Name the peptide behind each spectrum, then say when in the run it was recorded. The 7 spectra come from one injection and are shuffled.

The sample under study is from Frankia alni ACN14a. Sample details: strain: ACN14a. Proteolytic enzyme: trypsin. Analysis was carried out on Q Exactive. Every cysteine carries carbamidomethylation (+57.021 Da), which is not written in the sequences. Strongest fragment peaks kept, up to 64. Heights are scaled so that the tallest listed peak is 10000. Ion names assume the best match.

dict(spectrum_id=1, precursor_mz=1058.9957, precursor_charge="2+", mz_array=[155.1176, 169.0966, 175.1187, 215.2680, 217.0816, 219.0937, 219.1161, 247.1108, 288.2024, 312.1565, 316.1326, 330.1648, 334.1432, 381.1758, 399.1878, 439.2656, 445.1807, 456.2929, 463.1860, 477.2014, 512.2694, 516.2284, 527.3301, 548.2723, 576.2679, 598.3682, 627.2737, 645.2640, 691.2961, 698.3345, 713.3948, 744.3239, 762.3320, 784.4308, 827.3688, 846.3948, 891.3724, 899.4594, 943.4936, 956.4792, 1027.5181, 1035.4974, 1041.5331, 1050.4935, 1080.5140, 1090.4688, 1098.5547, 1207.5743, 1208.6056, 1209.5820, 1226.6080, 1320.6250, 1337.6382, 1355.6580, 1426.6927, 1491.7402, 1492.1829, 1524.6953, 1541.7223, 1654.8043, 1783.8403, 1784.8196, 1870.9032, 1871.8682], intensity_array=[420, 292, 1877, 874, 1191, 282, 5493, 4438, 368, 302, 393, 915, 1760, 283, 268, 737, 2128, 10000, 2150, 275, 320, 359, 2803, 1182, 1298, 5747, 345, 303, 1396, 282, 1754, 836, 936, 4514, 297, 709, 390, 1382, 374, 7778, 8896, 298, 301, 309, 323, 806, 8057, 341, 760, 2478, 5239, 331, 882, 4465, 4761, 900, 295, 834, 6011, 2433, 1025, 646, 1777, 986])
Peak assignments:
175.1187,y_1+
288.2024,y_2+
456.2929,y_4+
527.3301,y_5+
598.3682,y_6+
713.3948,y_7+
784.4308,y_8+
899.4594,y_9+
956.4792,y_10+
1027.5181,y_11+
1098.5547,y_12+
1226.6080,y_13+
1355.6580,y_14+
1426.6927,y_15+
1541.7223,y_16+
1654.8043,y_17+
1783.8403,y_18+
247.1108,b_2+
334.1432,b_3+
463.1860,b_4+
576.2679,b_5+
691.2961,b_6+
762.3320,b_7+
891.3724,b_8+
1090.4688,b_10+
439.2656,y_4-NH3+
1208.6056,y_13-H2O+
1209.5820,y_13-NH3+
1337.6382,y_14-H2O+
1524.6953,y_16-NH3+
316.1326,b_3-H2O+
399.1878,b_4-CH4SO+
512.2694,b_5-CH4SO+
698.3345,b_7-CH4SO+
744.3239,b_7-H2O+
219.1161,a_2+
548.2723,a_5+
169.0966,int(AP)
217.0816,int(SE)
312.1565,int(SEL-H2O)
330.1648,int(SEL)
Peptide: M[Oxidation]VSELDAEQAAGDADAAPALR
ID confidence: very strong
tR = 42.3 min

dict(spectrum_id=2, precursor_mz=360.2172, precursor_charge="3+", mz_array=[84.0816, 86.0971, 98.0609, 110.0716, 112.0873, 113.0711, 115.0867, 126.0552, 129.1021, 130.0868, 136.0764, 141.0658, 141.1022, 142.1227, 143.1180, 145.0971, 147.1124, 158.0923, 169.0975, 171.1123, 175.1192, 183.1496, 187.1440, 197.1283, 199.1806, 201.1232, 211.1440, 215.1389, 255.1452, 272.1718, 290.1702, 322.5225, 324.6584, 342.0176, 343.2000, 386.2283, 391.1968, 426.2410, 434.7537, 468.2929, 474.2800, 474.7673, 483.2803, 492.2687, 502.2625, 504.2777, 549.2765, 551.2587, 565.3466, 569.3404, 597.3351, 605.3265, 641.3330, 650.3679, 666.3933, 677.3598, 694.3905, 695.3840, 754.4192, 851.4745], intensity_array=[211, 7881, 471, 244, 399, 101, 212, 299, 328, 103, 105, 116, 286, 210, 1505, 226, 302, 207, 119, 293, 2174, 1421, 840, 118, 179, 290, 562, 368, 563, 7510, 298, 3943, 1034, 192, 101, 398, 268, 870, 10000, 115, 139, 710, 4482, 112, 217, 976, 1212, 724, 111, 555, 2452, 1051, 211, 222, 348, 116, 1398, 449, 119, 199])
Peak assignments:
175.1192,y_1+
272.1718,y_2+
502.2625,y_4+
386.2283,y_6++
434.7537,y_7++
290.1702,y_7+++
483.2803,y_8++
322.5225,y_8+++
211.1440,b_2+
158.0923,y_1-NH3+
255.1452,y_2-NH3+
641.3330,y_5-NH3+
754.4192,y_6-NH3+
851.4745,y_7-NH3+
426.2410,y_7-NH3++
474.2800,y_8-H2O++
474.7673,y_8-NH3++
183.1496,a_2+
468.2929,int(PLRT)
565.3466,int(PPLRT)
597.3351,int(PLRTE)
694.3905,int(PPLRTE)
86.0971,imm L/I
112.0873,imm R-NH3
Peptide: IPPLRTEPR
ID confidence: very strong
tR = 21.4 min

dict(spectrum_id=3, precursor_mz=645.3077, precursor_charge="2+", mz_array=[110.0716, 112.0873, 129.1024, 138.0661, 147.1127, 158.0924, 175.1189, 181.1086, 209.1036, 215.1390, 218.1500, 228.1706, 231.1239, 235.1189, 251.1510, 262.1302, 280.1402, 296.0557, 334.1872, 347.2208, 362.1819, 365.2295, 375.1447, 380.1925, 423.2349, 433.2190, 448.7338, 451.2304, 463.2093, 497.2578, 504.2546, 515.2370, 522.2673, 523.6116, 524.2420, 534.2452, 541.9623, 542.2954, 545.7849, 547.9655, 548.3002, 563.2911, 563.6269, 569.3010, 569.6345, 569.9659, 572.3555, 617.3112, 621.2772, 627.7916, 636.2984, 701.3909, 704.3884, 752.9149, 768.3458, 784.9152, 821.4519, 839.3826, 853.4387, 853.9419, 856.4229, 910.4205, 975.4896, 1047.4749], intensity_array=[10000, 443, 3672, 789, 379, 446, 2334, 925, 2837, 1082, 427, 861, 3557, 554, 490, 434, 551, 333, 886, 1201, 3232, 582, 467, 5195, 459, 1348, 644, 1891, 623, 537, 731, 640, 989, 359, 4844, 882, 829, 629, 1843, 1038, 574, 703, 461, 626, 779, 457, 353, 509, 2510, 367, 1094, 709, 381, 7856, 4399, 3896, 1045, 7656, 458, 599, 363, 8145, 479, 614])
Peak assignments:
175.1189,y_1+
463.2093,y_4+
534.2452,y_5+
621.2772,y_6+
768.3458,y_7+
839.3826,y_8+
910.4205,y_9+
1047.4749,y_10+
524.2420,y_10++
380.1925,b_3+
451.2304,b_4+
522.2673,b_5+
158.0924,y_1-NH3+
375.1447,y_3-NH3+
515.2370,y_10-H2O++
362.1819,b_3-H2O+
433.2190,b_4-H2O+
504.2546,b_5-H2O+
215.1390,a_2+
423.2349,a_4+
636.2984,prec-H2O++
181.1086,int(HA-CO)
209.1036,int(HA)
251.1510,int(LH)
280.1402,int(HAA)
110.0716,imm H
112.0873,imm R-NH3
Peptide: ELHAAFSAACGR
ID confidence: very strong
tR = 25.2 min

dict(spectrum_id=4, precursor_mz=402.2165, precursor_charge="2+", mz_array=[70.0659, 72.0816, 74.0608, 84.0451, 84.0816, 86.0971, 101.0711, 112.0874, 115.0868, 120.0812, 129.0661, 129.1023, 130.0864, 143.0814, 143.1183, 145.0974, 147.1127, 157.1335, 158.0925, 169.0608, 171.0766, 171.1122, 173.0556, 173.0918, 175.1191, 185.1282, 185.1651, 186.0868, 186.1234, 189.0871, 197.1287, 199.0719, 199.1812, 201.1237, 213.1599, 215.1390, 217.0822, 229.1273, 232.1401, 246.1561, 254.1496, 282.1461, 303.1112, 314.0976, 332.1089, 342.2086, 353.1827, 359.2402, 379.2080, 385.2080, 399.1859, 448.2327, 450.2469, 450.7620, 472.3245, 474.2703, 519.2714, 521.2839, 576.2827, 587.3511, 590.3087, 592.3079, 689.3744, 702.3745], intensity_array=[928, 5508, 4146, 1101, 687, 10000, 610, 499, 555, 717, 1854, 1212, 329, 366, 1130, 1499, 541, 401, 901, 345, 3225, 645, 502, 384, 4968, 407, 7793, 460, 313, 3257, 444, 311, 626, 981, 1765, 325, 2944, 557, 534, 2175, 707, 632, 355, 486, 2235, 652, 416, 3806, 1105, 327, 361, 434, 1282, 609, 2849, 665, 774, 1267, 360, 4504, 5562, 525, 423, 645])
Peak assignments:
175.1191,y_1+
246.1561,y_2+
359.2402,y_3+
472.3245,y_4+
587.3511,y_5+
702.3745,y_6+
217.0822,b_2+
332.1089,b_3+
158.0925,y_1-NH3+
229.1273,y_2-NH3+
199.0719,b_2-H2O+
314.0976,b_3-H2O+
74.0608,a_1+
189.0871,a_2+
157.1335,int(LA-CO)
185.1282,int(LA)
86.0971,imm L/I
112.0874,imm R-NH3
Peptide: TDDILAR
ID confidence: very strong
tR = 26.8 min

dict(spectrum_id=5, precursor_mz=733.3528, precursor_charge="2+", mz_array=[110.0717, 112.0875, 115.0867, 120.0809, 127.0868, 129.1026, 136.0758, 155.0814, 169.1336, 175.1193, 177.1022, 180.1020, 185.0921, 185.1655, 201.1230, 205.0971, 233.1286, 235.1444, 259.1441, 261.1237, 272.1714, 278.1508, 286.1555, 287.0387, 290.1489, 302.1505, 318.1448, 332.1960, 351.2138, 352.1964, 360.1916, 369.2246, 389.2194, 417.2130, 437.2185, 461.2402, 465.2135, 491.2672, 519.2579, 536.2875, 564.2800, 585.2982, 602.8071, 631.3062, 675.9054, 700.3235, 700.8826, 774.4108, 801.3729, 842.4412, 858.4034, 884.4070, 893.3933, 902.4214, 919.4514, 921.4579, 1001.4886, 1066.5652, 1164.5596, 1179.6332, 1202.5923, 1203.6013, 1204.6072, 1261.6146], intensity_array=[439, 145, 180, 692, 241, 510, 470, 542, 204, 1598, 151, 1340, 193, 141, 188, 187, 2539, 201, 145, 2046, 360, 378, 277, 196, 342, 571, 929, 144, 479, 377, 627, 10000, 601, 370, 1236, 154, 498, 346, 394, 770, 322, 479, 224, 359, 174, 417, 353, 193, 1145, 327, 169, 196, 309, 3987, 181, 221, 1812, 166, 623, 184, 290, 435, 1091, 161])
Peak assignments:
175.1193,y_1+
272.1714,y_2+
369.2246,y_3+
585.2982,y_5+
700.3235,y_6+
801.3729,y_7+
902.4214,y_8+
1001.4886,y_9+
1164.5596,y_10+
1261.6146,y_11+
631.3062,y_11++
205.0971,b_2+
302.1505,b_3+
465.2135,b_4+
564.2800,b_5+
351.2138,y_3-H2O+
352.1964,y_3-NH3+
884.4070,y_8-H2O+
177.1022,a_2+
437.2185,a_4+
536.2875,a_5+
127.0868,int(GP-CO)
155.0814,int(GP)
201.1230,int(VT)
233.1286,int(PY-CO)
261.1237,int(PY)
318.1448,int(GPY)
360.1916,int(PYV)
417.2130,int(GPYV)
461.2402,int(PYVT)
112.0875,imm R-NH3
120.0809,imm F
136.0758,imm Y
Peptide: FGPYVTTDTDPPR
ID confidence: very strong
tR = 38.3 min

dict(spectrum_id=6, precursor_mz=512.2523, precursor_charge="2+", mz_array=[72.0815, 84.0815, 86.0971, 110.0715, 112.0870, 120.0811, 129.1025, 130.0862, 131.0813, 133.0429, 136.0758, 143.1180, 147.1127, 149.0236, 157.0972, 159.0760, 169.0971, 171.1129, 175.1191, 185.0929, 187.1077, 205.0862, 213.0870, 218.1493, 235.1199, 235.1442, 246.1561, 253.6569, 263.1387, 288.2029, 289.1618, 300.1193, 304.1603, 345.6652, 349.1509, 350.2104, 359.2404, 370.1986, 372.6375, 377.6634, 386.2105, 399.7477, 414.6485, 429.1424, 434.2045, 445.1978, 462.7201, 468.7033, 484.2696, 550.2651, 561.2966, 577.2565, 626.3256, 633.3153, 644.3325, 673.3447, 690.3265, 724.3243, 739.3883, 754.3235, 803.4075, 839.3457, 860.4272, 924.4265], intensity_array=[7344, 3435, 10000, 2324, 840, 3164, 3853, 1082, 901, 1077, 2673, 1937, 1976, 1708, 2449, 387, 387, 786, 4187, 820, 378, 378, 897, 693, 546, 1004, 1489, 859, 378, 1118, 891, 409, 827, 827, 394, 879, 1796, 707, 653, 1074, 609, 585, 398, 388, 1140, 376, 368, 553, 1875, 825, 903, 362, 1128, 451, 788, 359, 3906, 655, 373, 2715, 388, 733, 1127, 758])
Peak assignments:
175.1191,y_1+
304.1603,y_2+
550.2651,y_4+
349.1509,y_5++
754.3235,y_6+
377.6634,y_6++
434.2045,y_7++
924.4265,y_8+
462.7201,y_8++
157.0972,b_2+
386.2105,y_3-NH3+
690.3265,y_6-CH4SO+
345.6652,y_6-CH4SO++
803.4075,y_7-CH4SO+
860.4272,y_8-CH4SO+
129.1025,a_2+
143.1180,int(GL-CO)
171.1129,int(GL)
72.0815,imm V
86.0971,imm L/I
112.0870,imm R-NH3
Peptide: VGLGM[Oxidation]M[Oxidation]VER
ID confidence: very strong
tR = 23.6 min

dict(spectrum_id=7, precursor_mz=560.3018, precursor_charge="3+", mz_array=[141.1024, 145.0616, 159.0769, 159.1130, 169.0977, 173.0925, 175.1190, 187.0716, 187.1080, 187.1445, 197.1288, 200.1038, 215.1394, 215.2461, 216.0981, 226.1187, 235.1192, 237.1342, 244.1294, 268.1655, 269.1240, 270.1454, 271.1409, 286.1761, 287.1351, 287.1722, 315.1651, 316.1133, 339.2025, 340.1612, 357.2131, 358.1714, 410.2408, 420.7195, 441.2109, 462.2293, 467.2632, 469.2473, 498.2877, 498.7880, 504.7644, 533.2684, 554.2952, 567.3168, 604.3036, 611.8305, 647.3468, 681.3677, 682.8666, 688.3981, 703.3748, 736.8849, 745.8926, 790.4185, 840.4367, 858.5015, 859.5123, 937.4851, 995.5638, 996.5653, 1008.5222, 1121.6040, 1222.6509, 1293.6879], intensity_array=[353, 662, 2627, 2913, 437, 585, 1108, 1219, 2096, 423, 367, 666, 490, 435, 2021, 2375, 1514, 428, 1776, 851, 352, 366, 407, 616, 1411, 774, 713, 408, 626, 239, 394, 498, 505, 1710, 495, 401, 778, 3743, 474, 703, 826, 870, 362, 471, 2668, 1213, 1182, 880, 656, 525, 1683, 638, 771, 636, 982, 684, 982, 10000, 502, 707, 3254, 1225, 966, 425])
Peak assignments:
175.1190,y_1+
462.2293,y_4+
533.2684,y_5+
604.3036,y_6+
703.3748,y_7+
840.4367,y_8+
420.7195,y_8++
937.4851,y_9+
469.2473,y_9++
1008.5222,y_10+
504.7644,y_10++
1121.6040,y_11+
1222.6509,y_12+
611.8305,y_12++
1293.6879,y_13+
647.3468,y_13++
682.8666,y_14++
790.4185,y_17++
187.1080,b_2+
244.1294,b_3+
315.1651,b_4+
287.1351,y_2-NH3+
169.0977,b_2-H2O+
226.1187,b_3-H2O+
159.1130,a_2+
287.1722,a_4+
554.2952,prec-H2O+++
145.0616,int(SG)
159.0769,int(AS)
173.0925,int(AT)
187.1445,int(TL-CO)
197.1288,int(TL-H2O)
200.1038,int(GAA)
215.1394,int(TL)
216.0981,int(SGA)
235.1192,int(PH)
237.1342,int(HV)
268.1655,int(ATL-H2O)
271.1409,int(GAAA)
286.1761,int(ATL)
357.2131,int(AATL)
Peptide: VSGAAATLAPHVAAASER
ID confidence: very strong
Another precursor seems to contribute: DAEVEHHGIETGIIR (3+), giving b_2+ 187.0716, b_3+ 316.1133, y_6+ 688.3981, y_8+ 858.5015, y_9+ 995.5638
tR = 28.9 min